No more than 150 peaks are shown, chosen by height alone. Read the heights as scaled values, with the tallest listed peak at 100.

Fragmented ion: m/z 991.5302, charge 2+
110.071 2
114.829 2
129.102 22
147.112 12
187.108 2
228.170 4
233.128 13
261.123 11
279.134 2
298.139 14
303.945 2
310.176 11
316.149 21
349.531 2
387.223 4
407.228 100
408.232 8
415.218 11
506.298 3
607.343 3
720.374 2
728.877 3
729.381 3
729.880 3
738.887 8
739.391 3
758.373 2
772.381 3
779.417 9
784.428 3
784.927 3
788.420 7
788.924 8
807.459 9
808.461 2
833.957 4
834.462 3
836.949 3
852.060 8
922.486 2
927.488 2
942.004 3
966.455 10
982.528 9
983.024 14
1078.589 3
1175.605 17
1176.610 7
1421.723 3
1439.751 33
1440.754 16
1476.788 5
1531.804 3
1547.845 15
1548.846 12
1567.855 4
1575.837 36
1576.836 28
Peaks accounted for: y1 (147.112), y2 (310.176), y3 (407.228), y4 (506.298), y5 (607.343), y7 (807.459), y8 (922.486), y9 (1078.589), y12 (1439.751), y12^2+ (720.374), y13 (1567.855), y13^2+ (784.428), y14^2+ (833.957), y16^2+ (942.004), b2 (187.108), b3 (316.149), b4 (415.218), b10 (1175.605), b13^2+ (738.887), b14 (1575.837), b14^2+ (788.420), b15^2+ (836.949), y1-18 (129.102), b3-18 (298.139), b13-18^2+ (729.880), b14-18^2+ (779.417), a4 (387.223), a14 (1547.845), precursor-18^2+ (982.528), precursor-17^2+ (983.024), internal VK (228.170), internal PY-28 (233.128), internal PY (261.123), y3 13C (408.232), b13^2+ 13C (739.391), y13^2+ 13C (784.927), b14^2+ 13C (788.924), y7 13C (808.461), y14^2+ 13C (834.462), b10 13C (1176.610), y12 13C (1440.754), a14 13C (1548.846), b14 13C (1576.836)
Putative peptide: VSEVKPTYRN(+0.98)SITVPYK, 0.99
Elemental formula: C90H144N22O28
Monoisotopic mass: 1981.0520 Da
Precursor error: -3.1 ppm
Share of listed intensity explained: 90%
Bond coverage: 13 of 16
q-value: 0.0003
Source protein: Transcriptional activator protein Pur-alpha (Pura, P42669)
Position in protein: 245-261
Organism: Mus musculus
Precursor neutral mass: 1981.046 Da
Order not shown by the fragments: P6-Y8, S11-I12

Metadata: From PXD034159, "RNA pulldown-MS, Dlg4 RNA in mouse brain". This sample is of Mus musculus origin. Recorded for this sample: material: brain lysate; extract: RNA pulldown eluate (biotin elution). The proteins had been digested by trypsin. The peptides were measured on Q Exactive HF.